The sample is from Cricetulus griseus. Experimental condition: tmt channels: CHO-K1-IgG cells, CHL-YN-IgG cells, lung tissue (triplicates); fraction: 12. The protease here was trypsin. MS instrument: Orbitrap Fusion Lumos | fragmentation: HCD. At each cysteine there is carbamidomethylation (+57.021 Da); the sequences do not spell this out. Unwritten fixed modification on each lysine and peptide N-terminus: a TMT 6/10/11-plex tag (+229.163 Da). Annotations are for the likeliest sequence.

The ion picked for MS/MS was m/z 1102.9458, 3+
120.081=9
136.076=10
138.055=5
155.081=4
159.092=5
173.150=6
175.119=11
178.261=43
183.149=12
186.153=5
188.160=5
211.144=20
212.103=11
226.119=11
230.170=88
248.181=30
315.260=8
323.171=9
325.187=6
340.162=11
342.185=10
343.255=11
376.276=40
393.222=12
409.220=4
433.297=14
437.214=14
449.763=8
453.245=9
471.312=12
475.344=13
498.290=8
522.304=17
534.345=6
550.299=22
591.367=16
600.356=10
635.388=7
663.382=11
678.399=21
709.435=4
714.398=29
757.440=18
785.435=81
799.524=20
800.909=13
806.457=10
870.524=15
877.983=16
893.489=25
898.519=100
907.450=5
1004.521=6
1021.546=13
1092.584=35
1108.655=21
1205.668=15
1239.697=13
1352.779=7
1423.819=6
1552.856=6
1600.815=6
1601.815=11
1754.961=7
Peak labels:
b6	898.52
intact tag	230.17
b5	785.44
y1	376.28
y9	1092.58
b4	714.40
y7	893.49
int. PPQNL	550.30
b8	1108.66
y5	678.40
int. LP	211.14
a5	757.44
y4	591.37
y15²⁺	877.98
y10	1205.67
a6	870.52
int. PPQN	437.21
y2	433.30
y8	1021.55
b9	1239.70
int. LP-CO	183.15
b2	471.31
b1	343.26
int. PPQNLI	663.38
int. PQ	226.12
int. PQN	340.16
int. PLM	342.19
y6	806.46
b3	600.36
int. PQNL	453.25
int. PPQ	323.17
a1	315.26
y15	1754.96
b10	1352.78
b12	1552.86
y8-NH3	1004.52
y3	534.35
b11	1423.82
Best candidate: IQENALPLMLAEPPQNLIAQSQSGTGK (secure)
Mods: only the fixed ones | Explained intensity: 74% | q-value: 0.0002 | Protein match: RNA helicase (LOC100766941, G3IG24) | Species: Cricetulus griseus | Measured neutral mass: 3305.816 Da | Order not fixed by the main ion series: P7-L8, P13-L17